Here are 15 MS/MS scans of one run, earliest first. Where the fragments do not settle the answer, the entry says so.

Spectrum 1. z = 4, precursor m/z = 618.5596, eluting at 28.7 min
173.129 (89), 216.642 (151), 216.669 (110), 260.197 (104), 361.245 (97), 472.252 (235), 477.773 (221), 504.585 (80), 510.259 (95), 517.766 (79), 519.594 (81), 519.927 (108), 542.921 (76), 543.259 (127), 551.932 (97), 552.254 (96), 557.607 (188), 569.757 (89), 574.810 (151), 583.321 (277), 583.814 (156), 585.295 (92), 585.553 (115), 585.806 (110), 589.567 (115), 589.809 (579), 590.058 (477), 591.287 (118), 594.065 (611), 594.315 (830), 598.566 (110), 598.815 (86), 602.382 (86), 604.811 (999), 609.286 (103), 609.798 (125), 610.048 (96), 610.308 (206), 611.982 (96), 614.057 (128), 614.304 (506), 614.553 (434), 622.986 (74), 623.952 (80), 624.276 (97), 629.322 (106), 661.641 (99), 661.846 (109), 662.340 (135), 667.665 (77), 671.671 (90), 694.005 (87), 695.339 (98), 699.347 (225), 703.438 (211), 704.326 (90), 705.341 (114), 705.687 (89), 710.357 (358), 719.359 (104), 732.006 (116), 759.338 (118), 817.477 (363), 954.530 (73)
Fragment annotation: 604.811 -> b11-H3PO4++, 594.315 -> parent-H3PO4++++ isotope, 594.065 -> parent-H3PO4++++, 614.304 -> parent-NH3++++, 614.553 -> parent-NH3++++ isotope, 817.477 -> y7, 710.357 -> b13-H3PO4++, 583.321 -> y10++, 472.252 -> b4, 477.773 -> y8++, 703.438 -> y6, 574.810 -> y10-NH3++, 614.057 -> parent-H2O++++, 759.338 -> b13++, 260.197 -> y2, 661.641 -> b17+++, 361.245 -> y3, 552.254 -> b14+++, 704.326 -> b18+++, 602.382 -> y5, 623.952 -> b16+++, 954.530 -> y8
Possible sequences:
1) LRSDSHSRSLS[+79.9663]PNHNTLQTLK | 0.45
2) LRSDS[+79.9663]HSRSLSPNHNTLQTLK | 0.15
3) LRSDSHSRS[+79.9663]LSPNHNTLQTLK | 0.10
4) LRSDSHS[+79.9663]RSLSPNHNTLQTLK | 0.10
The doubt is over which residue is modified.

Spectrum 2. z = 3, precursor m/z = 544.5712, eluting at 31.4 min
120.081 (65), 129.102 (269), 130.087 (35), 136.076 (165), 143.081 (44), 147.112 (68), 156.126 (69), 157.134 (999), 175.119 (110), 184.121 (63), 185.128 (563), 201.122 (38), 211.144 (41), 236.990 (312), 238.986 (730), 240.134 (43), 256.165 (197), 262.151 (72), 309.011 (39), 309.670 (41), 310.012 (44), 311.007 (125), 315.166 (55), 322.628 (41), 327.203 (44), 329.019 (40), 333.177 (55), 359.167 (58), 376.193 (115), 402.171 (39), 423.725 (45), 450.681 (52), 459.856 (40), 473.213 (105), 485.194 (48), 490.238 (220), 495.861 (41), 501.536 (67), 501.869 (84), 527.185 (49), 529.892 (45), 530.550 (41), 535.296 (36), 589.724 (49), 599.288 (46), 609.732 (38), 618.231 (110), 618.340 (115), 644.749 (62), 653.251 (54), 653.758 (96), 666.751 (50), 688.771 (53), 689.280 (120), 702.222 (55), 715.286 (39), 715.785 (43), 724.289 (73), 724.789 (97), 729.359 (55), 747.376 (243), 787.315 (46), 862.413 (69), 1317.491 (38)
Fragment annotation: 157.134 -> a2, 185.128 -> b2, 747.376 -> y6, 490.238 -> y4, 256.165 -> b3, 136.076 -> immonium Y, 376.193 -> y3, 175.119 -> y1, 473.213 -> y4-NH3, 724.789 -> y13++ isotope, 724.289 -> y13++, 262.151 -> y2, 359.167 -> y3-NH3, 729.359 -> y6-H2O, 653.251 -> y11++, 688.771 -> y12++, 423.725 -> y7++, 143.081 -> AA internal, 327.203 -> b4, 715.785 -> y13-NH3++, 309.670 -> y5++, 715.286 -> y13-H2O++
Possible sequences:
1) ALAAAGYDVEKNNSR + an iron(III) ion in place of three protons (+52.911 Da) (site open) | 0.90

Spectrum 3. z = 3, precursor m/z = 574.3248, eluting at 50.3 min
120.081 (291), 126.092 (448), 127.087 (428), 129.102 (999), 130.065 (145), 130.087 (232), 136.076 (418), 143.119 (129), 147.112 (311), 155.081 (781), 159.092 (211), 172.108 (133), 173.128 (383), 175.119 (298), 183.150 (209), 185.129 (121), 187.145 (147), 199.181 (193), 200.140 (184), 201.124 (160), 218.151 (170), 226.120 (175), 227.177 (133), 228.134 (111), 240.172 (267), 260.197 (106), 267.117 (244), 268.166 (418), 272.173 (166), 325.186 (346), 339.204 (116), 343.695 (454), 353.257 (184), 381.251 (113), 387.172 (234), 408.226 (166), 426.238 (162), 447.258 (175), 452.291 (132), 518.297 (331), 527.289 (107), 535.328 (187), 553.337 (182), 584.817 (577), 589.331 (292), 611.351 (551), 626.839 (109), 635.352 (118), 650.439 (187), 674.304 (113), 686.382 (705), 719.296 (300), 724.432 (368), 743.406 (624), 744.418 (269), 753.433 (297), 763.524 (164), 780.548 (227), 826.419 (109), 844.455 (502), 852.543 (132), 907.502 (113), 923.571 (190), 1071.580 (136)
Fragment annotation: 129.102 -> y1-H2O, 155.081 -> b2, 686.382 -> y7, 743.406 -> y8, 584.817 -> y12++, 844.455 -> y9, 343.695 -> y7++, 126.092 -> immonium K(ac)-NH3, 127.087 -> a2, 268.166 -> b3, 325.186 -> PGK[+42.0106] internal, 518.297 -> y5, 147.112 -> y1, 589.331 -> y6, 240.172 -> a3, 130.087 -> y1-NH3, 199.181 -> IL-CO internal, 535.328 -> b6-H2O, 200.140 -> y2-H2O, 353.257 -> a4, 553.337 -> b6, 226.120 -> GPA internal, 447.258 -> y4, 218.151 -> y2, 426.238 -> TPGK[+42.0106] internal, 201.124 -> y2-NH3, 1071.580 -> y11, 227.177 -> IL internal, 452.291 -> b5, 143.119 -> immonium K(ac), 185.129 -> LA internal, 635.352 -> y13++, 381.251 -> b4, 228.134 -> GK[+42.0106] internal, 626.839 -> y13-NH3++, 527.289 -> y11-H2O++
Possible sequences:
1) GPILATPGK[+42.0106]TGPAATQAK | 0.90

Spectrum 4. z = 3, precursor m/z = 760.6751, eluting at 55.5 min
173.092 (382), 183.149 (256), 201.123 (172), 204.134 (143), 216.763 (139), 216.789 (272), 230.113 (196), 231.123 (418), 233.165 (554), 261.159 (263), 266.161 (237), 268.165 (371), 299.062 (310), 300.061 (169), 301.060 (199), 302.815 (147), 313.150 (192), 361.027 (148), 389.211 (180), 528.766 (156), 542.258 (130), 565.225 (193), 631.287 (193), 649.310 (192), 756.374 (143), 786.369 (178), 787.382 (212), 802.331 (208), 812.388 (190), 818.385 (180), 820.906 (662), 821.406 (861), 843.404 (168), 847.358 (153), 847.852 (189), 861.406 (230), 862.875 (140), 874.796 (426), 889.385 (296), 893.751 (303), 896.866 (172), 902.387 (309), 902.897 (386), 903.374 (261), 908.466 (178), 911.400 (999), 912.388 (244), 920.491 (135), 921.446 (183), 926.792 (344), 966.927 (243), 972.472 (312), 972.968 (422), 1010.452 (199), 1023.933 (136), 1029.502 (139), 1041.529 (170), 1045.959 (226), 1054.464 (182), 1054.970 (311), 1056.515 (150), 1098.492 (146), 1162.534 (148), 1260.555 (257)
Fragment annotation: 911.400 -> y17++, 902.897 -> y17-H2O++ isotope, 173.092 -> b2, 1054.970 -> y20++ isotope, 902.387 -> y17-H2O++, 1045.959 -> y20-NH3++, 230.113 -> b3, 313.150 -> b4-H2O, 1054.464 -> y20++, 389.211 -> y4, 204.134 -> y2, 862.875 -> y16++
Possible sequences:
1) TAGTQPYVGTDTTENFAVANGK + a calcium ion in place of two protons (+37.947 Da) (site open) | 0.40

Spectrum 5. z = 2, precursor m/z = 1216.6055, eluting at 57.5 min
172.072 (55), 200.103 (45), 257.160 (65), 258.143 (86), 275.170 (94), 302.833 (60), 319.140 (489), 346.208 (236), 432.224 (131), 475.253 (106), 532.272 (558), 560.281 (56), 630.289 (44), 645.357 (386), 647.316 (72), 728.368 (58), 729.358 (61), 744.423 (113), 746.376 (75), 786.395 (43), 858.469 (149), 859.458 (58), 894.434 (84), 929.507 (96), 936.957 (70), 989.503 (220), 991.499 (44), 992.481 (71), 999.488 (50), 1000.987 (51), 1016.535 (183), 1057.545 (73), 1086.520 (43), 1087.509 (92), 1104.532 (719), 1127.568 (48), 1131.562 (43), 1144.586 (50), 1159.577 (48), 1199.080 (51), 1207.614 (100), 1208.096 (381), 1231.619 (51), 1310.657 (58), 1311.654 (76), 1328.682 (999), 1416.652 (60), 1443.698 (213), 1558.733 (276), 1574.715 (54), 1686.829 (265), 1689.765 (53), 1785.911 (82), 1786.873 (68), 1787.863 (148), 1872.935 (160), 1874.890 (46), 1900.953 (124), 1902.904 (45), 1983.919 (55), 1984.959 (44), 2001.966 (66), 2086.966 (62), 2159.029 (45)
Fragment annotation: 1328.682 -> y13, 1104.532 -> b10, 532.272 -> y5, 319.140 -> b3, 645.357 -> y6, 1208.096 -> parent-NH3++, 1558.733 -> y15, 1686.829 -> y16, 346.208 -> y3, 989.503 -> b9, 1443.698 -> y14, 1016.535 -> y10, 1872.935 -> y18, 858.469 -> y8, 1787.863 -> b17, 432.224 -> b4, 1900.953 -> b18, 744.423 -> y7, 475.253 -> y4, 1207.614 -> parent-H2O++, 929.507 -> y9, 275.170 -> y2, 1087.509 -> b10-NH3, 258.143 -> y2-NH3, 894.434 -> b17++, 1785.911 -> y17, 1311.654 -> y13-NH3, 746.376 -> b7, 1057.545 -> y20++, 647.316 -> b6, 992.481 -> y19-NH3++, 936.957 -> y18++, 257.160 -> y2-H2O, 2086.966 -> b20, 729.358 -> b7-NH3, 1416.652 -> b13, 728.368 -> b7-H2O, 1310.657 -> y13-H2O, 560.281 -> b5, 172.072 -> b2, 1574.715 -> b15, 1000.987 -> y19++, 1231.619 -> y12, 1144.586 -> y11, 1159.577 -> y22++, 1127.568 -> y11-NH3, 200.103 -> AQ internal, 630.289 -> b6-NH3, 1086.520 -> b10-H2O
Possible sequences:
1) NGFIQSVKDDPSQSANVLGEAQK | 0.75

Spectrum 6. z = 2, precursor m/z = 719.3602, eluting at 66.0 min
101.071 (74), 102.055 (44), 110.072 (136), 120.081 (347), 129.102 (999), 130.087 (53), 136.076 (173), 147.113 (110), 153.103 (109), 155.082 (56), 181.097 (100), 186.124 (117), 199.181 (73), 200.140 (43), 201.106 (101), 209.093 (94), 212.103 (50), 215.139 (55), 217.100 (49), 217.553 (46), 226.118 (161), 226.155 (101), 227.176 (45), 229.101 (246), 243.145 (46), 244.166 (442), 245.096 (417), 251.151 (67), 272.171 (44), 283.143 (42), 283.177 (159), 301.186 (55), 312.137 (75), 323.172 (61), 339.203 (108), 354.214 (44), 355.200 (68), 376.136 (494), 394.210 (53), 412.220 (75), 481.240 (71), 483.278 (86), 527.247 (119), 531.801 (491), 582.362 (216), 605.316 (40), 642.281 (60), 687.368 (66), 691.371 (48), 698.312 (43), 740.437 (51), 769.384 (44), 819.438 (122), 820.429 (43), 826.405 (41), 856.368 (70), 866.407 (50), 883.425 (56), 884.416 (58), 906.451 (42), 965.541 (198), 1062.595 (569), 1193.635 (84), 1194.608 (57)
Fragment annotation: 129.102 -> y1-H2O, 1062.595 -> y10, 376.136 -> b3, 531.801 -> y10++, 244.166 -> y2, 245.096 -> b2, 229.101 -> MP internal, 582.362 -> y5, 965.541 -> y9, 226.118 -> PQ internal, 147.113 -> y1, 339.203 -> PIQ internal, 226.155 -> y2-H2O, 201.106 -> MP-CO internal, 181.097 -> b2-CH4SO, 483.278 -> y9++, 1193.635 -> y11, 312.137 -> b3-CH4SO, 101.071 -> immonium Q, 481.240 -> PPQSA internal, 856.368 -> b8, 355.200 -> y3-NH3, 687.368 -> parent-CH4SO++, 323.172 -> PPQ internal, 130.087 -> y1-NH3, 740.437 -> y7, 217.100 -> a2, 354.214 -> y3-H2O
Possible sequences:
1) PM[+15.9949]MPPQSAPIQPK | 0.60
2) PMM[+15.9949]PPQSAPIQPK | 0.20
3) P[+15.9949]MMPPQSAPIQPK | 0.10
The doubt is over which residue is modified.

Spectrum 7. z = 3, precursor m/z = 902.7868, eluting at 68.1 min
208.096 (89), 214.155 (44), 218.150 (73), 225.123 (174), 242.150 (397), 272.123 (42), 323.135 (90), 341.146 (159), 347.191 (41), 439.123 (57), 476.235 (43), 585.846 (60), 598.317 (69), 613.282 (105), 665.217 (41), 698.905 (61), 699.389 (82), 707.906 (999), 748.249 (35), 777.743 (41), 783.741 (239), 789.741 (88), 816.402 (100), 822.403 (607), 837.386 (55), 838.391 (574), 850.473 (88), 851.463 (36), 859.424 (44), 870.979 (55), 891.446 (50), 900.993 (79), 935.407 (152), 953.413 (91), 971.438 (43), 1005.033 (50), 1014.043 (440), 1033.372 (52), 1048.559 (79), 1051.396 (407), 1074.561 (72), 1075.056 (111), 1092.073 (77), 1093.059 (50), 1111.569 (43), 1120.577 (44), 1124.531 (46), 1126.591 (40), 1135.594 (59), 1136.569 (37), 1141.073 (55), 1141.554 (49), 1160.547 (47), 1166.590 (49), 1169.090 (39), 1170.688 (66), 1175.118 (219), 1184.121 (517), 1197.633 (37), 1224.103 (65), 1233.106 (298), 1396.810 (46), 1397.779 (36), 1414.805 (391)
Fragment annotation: 707.906 -> y12++, 822.403 -> y22+++, 1184.121 -> y22-H3PO4++, 1014.043 -> y18++, 242.150 -> b2, 1414.805 -> y12, 1233.106 -> y22++, 225.123 -> b2-NH3, 613.282 -> PETGLD internal, 850.473 -> y15++, 699.389 -> y12-NH3++, 900.993 -> y16++, 1048.559 -> y19-H3PO4++, 1092.073 -> y20-H3PO4++, 218.150 -> y2, 1170.688 -> y10, 1224.103 -> y22-H2O++, 698.905 -> y12-H2O++, 585.846 -> y10++, 1135.594 -> y21-H3PO4++, 439.123 -> PSSS[+79.9663] internal, 1005.033 -> y18-H2O++, 214.155 -> a2, 476.235 -> y4, 272.123 -> PSS internal, 347.191 -> y3, 665.217 -> PSSS[+79.9663]PE internal, 1397.779 -> y12-NH3
Possible sequences:
1) LQPSSS[+79.9663]PETGLDPFPSRILKEEAK | 0.95

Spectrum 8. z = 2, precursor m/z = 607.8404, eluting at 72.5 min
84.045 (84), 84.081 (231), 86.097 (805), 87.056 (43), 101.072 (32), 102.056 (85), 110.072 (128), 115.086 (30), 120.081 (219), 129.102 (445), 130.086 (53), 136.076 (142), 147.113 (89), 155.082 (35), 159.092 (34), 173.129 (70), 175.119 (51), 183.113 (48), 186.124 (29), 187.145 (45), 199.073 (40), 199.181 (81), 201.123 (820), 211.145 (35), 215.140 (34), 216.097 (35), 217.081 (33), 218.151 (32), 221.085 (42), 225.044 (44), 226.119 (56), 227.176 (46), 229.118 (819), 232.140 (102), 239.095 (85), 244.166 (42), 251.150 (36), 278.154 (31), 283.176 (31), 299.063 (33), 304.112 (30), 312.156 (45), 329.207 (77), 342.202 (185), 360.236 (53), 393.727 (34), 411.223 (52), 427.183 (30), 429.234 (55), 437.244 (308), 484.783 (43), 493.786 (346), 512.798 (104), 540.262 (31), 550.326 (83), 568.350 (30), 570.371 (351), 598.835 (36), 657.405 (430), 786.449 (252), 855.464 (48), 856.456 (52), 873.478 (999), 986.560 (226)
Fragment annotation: 873.478 -> y8, 201.123 -> a2, 229.118 -> b2, 86.097 -> immonium L/I, 657.405 -> y6, 570.371 -> y5, 493.786 -> y9++, 437.244 -> y8++, 786.449 -> y7, 84.081 -> immonium K-NH3, 986.560 -> y9, 342.202 -> b3, 232.140 -> y2, 102.056 -> immonium E, 84.045 -> immonium E-H2O, 550.326 -> y10++, 199.181 -> LI-CO internal, 329.207 -> y6++, 429.234 -> b4, 360.236 -> y3, 856.456 -> y8-NH3, 411.223 -> b4-H2O, 175.119 -> y1, 855.464 -> y8-H2O, 227.176 -> LI internal, 484.783 -> y9-H2O++, 199.073 -> SE-H2O internal, 598.835 -> parent-H2O++, 211.145 -> PI internal, 393.727 -> y7++, 217.081 -> SE internal, 540.262 -> b5-H2O, 304.112 -> SES internal, 186.124 -> KG internal
Possible sequences:
1) DLISESPIKGR | 0.99

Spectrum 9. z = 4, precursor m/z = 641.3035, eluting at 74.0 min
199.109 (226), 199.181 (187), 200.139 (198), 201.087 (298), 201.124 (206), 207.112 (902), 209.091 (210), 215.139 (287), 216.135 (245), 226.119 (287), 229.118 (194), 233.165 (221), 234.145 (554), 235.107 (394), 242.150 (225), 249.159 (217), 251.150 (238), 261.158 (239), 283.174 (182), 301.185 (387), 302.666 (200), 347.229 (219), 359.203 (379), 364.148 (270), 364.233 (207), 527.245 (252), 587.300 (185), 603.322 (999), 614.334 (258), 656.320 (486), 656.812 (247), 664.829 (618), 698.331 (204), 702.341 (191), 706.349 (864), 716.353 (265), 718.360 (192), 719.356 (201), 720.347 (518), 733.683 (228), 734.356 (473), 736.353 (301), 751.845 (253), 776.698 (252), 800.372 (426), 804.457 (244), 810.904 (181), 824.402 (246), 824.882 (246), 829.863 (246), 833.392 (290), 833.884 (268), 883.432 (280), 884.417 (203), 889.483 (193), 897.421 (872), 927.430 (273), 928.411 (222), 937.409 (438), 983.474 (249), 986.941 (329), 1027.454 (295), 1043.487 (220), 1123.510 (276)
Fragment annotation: 207.112 -> a2, 897.421 -> y7, 234.145 -> y2, 734.356 -> y6, 937.409 -> y16++, 235.107 -> b2, 986.941 -> y17++, 364.148 -> b3, 716.353 -> y6-H2O, 829.863 -> y14++, 216.135 -> y2-H2O, 928.411 -> y16-H2O++, 1043.487 -> y18++, 347.229 -> y3, 587.300 -> y5-H2O
Possible sequences:
1) YAELLVSQGVVNQPEYEEEISK with a calcium ion in place of two protons (+37.947 Da); the site is not settled | 0.40

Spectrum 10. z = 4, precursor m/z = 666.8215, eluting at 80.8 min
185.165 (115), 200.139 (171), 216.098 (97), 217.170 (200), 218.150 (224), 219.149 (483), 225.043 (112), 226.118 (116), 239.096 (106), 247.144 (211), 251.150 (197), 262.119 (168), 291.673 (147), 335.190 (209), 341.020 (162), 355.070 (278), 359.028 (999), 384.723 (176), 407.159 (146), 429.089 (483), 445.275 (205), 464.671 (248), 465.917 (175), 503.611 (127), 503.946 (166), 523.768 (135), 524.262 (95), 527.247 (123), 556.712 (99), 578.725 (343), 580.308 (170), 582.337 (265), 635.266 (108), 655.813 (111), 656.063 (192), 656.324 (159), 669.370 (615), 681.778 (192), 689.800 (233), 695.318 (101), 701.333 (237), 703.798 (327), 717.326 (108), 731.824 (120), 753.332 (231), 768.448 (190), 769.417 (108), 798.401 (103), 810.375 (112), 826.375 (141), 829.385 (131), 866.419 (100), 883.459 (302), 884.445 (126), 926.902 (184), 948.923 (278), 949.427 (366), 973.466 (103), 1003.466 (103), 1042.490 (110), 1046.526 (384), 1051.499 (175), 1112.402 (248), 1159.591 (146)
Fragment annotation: 669.370 -> y6, 219.149 -> a2, 1046.526 -> y9, 949.427 -> b16++ isotope, 703.798 -> b12++, 883.459 -> y8, 948.923 -> b16++, 582.337 -> y5, 701.333 -> y18+++, 753.332 -> b13++, 218.150 -> y2, 247.144 -> b2, 335.190 -> y6++, 445.275 -> y4, 251.150 -> LH internal, 768.448 -> y7, 384.723 -> y7++, 465.917 -> y12+++, 1051.499 -> y18++, 200.139 -> y2-H2O, 580.308 -> y10++, 262.119 -> FN internal, 503.946 -> y13+++ isotope, 291.673 -> y5++, 1159.591 -> y10, 523.768 -> y9++, 503.611 -> y13+++, 1042.490 -> y18-H2O++, 1003.466 -> b9, 216.098 -> NT internal
Possible sequences:
1) VFNTTPDDLDLHVIYDVSHNIAK plus a calcium ion in place of two protons (+37.947 Da), site not determined | 0.90

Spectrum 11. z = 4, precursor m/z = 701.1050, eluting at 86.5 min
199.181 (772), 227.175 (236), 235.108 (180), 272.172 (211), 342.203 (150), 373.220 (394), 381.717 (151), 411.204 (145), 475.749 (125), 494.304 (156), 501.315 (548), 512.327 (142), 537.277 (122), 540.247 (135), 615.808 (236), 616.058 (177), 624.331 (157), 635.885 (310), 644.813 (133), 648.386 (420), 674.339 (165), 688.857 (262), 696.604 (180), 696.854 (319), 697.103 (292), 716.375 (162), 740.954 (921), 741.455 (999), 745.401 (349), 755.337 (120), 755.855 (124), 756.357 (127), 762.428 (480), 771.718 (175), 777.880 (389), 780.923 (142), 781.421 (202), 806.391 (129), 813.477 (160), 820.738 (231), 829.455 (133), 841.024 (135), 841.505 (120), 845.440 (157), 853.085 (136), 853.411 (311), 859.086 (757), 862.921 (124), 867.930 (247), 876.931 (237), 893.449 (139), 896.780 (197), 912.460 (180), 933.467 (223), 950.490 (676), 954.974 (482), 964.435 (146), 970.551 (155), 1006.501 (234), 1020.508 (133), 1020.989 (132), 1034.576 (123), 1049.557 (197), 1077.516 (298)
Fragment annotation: none
Possible sequences: none found

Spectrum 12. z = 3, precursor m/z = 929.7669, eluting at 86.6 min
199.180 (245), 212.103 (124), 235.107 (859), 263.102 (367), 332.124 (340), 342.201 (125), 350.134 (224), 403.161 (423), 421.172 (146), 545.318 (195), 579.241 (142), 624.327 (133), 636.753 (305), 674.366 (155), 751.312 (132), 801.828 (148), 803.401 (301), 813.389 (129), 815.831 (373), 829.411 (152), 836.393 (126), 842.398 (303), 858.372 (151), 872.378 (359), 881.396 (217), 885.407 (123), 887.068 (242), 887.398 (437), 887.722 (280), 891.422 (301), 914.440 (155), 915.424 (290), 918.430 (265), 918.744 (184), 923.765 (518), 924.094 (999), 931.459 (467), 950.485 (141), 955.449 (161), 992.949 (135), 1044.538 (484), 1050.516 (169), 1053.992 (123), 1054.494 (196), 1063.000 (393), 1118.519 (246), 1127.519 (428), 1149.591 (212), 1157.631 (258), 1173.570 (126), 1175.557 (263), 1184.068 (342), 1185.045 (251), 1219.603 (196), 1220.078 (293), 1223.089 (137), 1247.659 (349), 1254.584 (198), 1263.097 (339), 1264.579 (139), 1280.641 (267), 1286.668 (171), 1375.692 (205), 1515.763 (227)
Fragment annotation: 924.094 -> parent-NH3+++, 235.107 -> a2, 923.765 -> parent-H2O+++, 1044.538 -> y8, 931.459 -> y7, 1127.519 -> y18++, 403.161 -> b4-H2O, 1063.000 -> y17++, 263.102 -> b2, 1184.068 -> y19++, 332.124 -> b3-H2O, 1263.097 -> y21++, 842.398 -> y21+++, 803.401 -> y6, 891.422 -> y22+++, 1175.557 -> y19-NH3++, 1157.631 -> y9, 1118.519 -> y18-H2O++, 1515.763 -> y12, 350.134 -> b3, 1254.584 -> y21-NH3++, 1054.494 -> y17-NH3++, 545.318 -> y4, 1286.668 -> y10, 955.449 -> y15++, 674.366 -> y5, 914.440 -> y7-NH3, 421.172 -> b4, 813.389 -> y20+++, 1053.992 -> y17-H2O++
Possible sequences:
1) DFSALESQLQDTQELLQEENRQK with a potassium ion in place of a proton (+37.956 Da); the site is not settled | 0.90

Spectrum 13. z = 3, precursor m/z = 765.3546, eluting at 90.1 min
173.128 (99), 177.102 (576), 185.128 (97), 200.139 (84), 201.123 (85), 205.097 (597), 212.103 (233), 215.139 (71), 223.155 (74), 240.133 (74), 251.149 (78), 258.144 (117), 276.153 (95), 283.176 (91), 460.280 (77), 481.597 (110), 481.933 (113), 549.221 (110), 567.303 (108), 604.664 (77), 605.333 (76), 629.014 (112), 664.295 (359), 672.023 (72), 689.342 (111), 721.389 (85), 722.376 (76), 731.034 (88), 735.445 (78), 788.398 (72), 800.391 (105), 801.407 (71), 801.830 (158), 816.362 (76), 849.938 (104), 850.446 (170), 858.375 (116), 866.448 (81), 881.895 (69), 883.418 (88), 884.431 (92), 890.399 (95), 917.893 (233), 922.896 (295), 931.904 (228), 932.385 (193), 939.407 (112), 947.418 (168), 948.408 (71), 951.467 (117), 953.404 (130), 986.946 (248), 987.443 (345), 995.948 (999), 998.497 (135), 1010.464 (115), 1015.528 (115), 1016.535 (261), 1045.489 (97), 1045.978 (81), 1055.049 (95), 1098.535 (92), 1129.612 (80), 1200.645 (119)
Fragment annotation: 995.948 -> y17++, 205.097 -> b2, 177.102 -> a2, 664.295 -> y17+++, 987.443 -> y17-NH3++, 986.946 -> y17-H2O++, 212.103 -> PN internal, 947.418 -> y16++, 951.467 -> y8, 258.144 -> y2-H2O, 689.342 -> y6, 185.128 -> AL internal, 1045.489 -> y18++, 276.153 -> y2, 890.399 -> y15++, 1098.535 -> y9, 460.280 -> y4, 816.362 -> y14-NH3++, 881.895 -> y15-NH3++
Possible sequences:
1) GFVPNMQVEGVFYVNDALEK, carrying a calcium ion in place of two protons (+37.947 Da) at an undetermined site | 0.40

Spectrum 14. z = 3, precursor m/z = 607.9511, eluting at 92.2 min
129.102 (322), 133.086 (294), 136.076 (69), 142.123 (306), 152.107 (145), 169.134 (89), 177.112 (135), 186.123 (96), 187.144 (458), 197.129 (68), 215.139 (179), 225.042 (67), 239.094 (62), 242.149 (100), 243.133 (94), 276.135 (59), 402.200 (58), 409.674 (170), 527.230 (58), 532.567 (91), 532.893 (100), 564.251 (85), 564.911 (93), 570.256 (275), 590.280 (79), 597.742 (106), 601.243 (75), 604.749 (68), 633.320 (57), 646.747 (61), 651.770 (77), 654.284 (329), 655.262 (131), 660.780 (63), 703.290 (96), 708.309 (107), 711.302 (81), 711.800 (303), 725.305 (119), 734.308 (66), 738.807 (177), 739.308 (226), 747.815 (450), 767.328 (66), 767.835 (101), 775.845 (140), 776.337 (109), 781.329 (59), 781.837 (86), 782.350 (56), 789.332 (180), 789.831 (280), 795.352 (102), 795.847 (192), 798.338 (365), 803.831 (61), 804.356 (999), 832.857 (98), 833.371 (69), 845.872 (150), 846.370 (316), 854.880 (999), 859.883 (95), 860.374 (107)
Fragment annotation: 804.356 -> y13++, 854.880 -> y14++, 187.144 -> a2, 846.370 -> y14-NH3++, 570.256 -> y14+++, 795.847 -> y13-NH3++, 215.139 -> b2, 845.872 -> b14++, 775.845 -> y12++, 708.309 -> b12++, 795.352 -> y13-H2O++, 767.835 -> y12-NH3++ isotope, 242.149 -> y2-H2O, 243.133 -> y2-NH3, 781.837 -> b13++, 197.129 -> b2-H2O, 767.328 -> y12-NH3++, 402.200 -> TGKD internal
Possible sequences:
1) LTGKDVNFEFPEFQL plus a calcium ion in place of two protons (+37.947 Da), site not determined | 0.35

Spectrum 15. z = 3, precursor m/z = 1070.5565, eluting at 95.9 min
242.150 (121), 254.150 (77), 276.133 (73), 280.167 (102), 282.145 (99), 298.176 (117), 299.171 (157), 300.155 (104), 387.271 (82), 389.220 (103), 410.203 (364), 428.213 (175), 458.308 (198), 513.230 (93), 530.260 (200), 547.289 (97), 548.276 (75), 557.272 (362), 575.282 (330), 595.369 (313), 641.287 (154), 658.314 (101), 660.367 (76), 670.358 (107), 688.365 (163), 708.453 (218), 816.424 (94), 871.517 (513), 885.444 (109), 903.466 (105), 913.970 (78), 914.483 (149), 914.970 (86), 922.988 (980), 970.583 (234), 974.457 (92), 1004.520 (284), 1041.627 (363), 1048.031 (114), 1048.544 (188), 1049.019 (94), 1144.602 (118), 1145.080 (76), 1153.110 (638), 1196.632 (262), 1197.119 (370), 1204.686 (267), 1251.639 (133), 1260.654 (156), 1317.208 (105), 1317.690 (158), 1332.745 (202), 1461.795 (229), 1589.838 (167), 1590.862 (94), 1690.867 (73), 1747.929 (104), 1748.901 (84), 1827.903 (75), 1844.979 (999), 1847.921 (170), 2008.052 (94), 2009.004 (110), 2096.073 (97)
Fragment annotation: 1844.979 -> y16, 922.988 -> y16++, 1153.110 -> y20++, 871.517 -> y7, 410.203 -> b4-H2O, 1041.627 -> y9, 557.272 -> b5-H2O, 575.282 -> b5, 595.369 -> y5, 1004.520 -> y17++, 1204.686 -> y10, 1196.632 -> y21++, 970.583 -> y8, 1461.795 -> y12, 708.453 -> y6, 1332.745 -> y11, 458.308 -> y4, 428.213 -> b4, 1589.838 -> y13, 688.365 -> b6, 299.171 -> GLQ internal, 1260.654 -> y22++, 641.287 -> PGTQEQ internal, 914.483 -> y16-NH3++, 1251.639 -> y22-H2O++, 242.150 -> LQ internal, 1144.602 -> y20-NH3++, 298.176 -> SPL internal, 1048.031 -> y18++, 885.444 -> b8-H2O, 670.358 -> b6-H2O, 903.466 -> b8, 1317.208 -> y23++, 300.155 -> b3, 1747.929 -> y15, 389.220 -> LQF internal, 280.167 -> SPL-H2O internal, 282.145 -> b3-H2O, 547.289 -> a5, 2008.052 -> y17, 816.424 -> b7, 513.230 -> PGTQE internal, 387.271 -> y3, 913.970 -> y16-H2O++, 276.133 -> QF internal, 1690.867 -> y14
Possible sequences:
1) EGLQFIQSPLSYPGTQEQYAVYLHALVR with an M+2 precursor | 0.99

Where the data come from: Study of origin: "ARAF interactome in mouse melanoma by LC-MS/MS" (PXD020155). The biological material was derived from Mus musculus. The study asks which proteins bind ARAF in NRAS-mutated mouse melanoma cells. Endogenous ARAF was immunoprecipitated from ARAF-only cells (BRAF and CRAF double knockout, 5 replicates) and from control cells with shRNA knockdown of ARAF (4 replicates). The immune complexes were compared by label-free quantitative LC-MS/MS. Recorded for this sample: strain: NRAS-mutated mouse melanoma cells; material: cultured melanoma cells; medium: HAM F-12 with 10% fetal bovine serum; extract: anti-ARAF immunoprecipitation, on-bead tryptic digest. Protease: trypsin. Mass spectrometer: Q Exactive HF-X. Fragmentation method: HCD.